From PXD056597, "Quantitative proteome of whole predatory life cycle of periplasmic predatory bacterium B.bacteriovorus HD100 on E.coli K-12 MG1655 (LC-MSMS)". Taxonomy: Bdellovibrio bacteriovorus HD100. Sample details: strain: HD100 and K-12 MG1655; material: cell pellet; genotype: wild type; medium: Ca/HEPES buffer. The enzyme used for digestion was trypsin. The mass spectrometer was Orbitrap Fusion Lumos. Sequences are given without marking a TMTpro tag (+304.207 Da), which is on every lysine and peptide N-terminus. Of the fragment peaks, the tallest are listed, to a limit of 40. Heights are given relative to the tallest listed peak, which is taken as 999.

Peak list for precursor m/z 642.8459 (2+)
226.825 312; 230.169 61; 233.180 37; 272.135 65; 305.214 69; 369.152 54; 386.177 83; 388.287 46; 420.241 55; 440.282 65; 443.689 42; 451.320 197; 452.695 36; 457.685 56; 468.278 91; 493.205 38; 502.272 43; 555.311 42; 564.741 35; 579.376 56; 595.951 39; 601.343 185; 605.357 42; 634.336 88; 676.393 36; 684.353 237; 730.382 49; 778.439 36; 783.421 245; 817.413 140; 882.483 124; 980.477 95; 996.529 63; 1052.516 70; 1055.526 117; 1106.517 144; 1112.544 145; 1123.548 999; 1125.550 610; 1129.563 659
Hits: {"YSEVVNNR": 0.99}
PTMs: only the fixed ones
Calculated monoisotopic mass: 1283.6795 Da
Error: -1.7 ppm
Cleavages seen: 6 of 7
What each peak is:
- y2-NH3, 272.135
- cleaved tag, 305.214
- y3-NH3, 386.177
- a1, 440.282
- b1, 468.278
- y4, 502.272
- b2, 555.311
- y5, 601.343
- p-NH3 2+, 634.336
- b3, 684.353
- y6, 730.382
- b4, 783.421
- y7, 817.413
- b5, 882.483
- b6, 996.529